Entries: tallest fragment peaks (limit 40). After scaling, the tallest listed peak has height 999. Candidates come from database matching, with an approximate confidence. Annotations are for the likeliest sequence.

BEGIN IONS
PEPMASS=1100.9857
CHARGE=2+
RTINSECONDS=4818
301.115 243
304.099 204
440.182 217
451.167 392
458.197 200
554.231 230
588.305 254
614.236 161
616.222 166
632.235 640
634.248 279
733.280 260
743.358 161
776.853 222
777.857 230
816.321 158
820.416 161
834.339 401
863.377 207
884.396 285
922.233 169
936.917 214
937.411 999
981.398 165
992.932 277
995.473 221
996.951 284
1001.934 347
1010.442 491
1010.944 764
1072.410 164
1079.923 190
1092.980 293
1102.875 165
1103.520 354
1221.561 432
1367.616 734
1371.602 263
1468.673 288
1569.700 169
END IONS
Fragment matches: 458.197 [y3 +EFY]; 632.235 [y4 +C[Propionamide]]; 733.280 [y5 +T]; 834.339 [y6 +T]; 981.398 [y7 +F]; 301.115 [b3 +NEG]; 743.358 [b7]; 1367.616 [b12]; 1468.673 [b13 +T]; 1569.700 [b14 +T]; 936.917 [b16(2+) +C[Propionamide]E]; 1010.442 [b17(2+) +F]; 440.182 [y3-H2O]; 614.236 [y4-H2O]; 816.321 [y6-H2O]; 863.377 [b8-NH3]; 776.853 [b14-NH3(2+)]; 1001.934 [b17-NH3(2+)]; 304.099 [int. C[Propionamide]E]; 451.167 [int. C[Propionamide]EF]; 1010.944 [b17(2+) isotope]
Peptide call: NEGIDLTHNPEFTTC[Propionamide]EFY
Estimated confidence: near certain, 99%
Runners-up: -
Calculated mass: 2199.9419 Da; Precursor error: +6.8 ppm; Explained intensity: 55%; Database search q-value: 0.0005; Source protein: Lysine--tRNA ligase (KARS1, Q15046); Residues: 324-341; Precursor neutral mass: 2199.957 Da; Cleavage: one end was not made by the enzyme; Residues the ladder does not order: N1-G3, I4-T7, H8-E11

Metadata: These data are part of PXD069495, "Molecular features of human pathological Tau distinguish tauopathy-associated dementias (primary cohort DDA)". This sample is of Homo sapiens origin. Experimental condition: material: cerebral cortex; clinical group: chronic traumatic encephalopathy; extract: sarkosyl-insoluble fraction. The protease here was trypsin. The experiment used timsTOF Pro as its mass spectrometer.